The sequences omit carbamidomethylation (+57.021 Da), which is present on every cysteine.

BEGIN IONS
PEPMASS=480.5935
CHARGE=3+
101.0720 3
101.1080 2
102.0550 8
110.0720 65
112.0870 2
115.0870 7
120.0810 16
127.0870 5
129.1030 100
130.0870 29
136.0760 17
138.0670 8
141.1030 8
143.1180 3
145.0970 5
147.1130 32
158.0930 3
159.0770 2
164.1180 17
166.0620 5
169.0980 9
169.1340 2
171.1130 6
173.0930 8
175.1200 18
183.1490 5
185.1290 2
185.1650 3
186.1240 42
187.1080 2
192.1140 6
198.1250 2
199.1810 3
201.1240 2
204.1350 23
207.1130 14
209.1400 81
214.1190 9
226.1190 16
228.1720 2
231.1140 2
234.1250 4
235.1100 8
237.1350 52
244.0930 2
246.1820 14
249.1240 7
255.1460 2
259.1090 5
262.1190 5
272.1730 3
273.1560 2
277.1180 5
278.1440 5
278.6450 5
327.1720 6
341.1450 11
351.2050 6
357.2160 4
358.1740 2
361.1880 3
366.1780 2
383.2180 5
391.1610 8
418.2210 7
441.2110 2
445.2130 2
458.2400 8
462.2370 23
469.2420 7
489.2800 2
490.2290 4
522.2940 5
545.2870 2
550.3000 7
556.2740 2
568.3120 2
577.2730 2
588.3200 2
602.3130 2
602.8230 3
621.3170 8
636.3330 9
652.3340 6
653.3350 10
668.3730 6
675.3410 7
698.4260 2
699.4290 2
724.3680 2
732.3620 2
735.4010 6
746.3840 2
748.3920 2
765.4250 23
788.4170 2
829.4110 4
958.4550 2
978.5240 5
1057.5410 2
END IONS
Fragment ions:
- 129.10: y1-H2O+
- 209.14: a2+
- 110.07: immonium H
- 237.14: b2+
- 147.11: y1+
- 130.09: y1-NH3+
- 462.24: b4+
- 120.08: immonium F
- 246.18: y2+
- 341.15: int(PQD)
- 636.33: y5+
- 102.06: immonium E
- 391.16: int(NFE)
- 469.24: int(PQDK)
- 735.40: y6+
- 522.29: y4+
- 978.52: y8+
- 357.22: y3-H2O+
- 490.23: int(VNFE)
- 101.07: immonium Q
- 361.19: int(VNF)
- 602.31: y10++
- 101.11: immonium K
- 445.21: b4-NH3+
- 545.29: y9-NH3++
- 228.17: y2-H2O+
- 489.28: int(KVNF)
- 577.27: b5+
- 568.31: int(PQDKV)
Putative IDs:
#1 HVPQDKVNFEVK: 0.99
Calculated mass: 1438.7569 Da
Share of listed intensity explained: 53%
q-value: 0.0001
Measured neutral mass: 1438.759 Da

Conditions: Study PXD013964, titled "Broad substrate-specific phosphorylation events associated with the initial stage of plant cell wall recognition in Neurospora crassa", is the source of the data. This one is from Neurospora crassa. Conditions of this sample: strain: FGSC 2489; genotype: wild type; medium: Vogel's salts, pre-grown on 2% sucrose; treatment: D-xylose; dose: 2 mM; time: 2 minute. The enzyme used for digestion was trypsin. Mass spectrometer used: Q Exactive.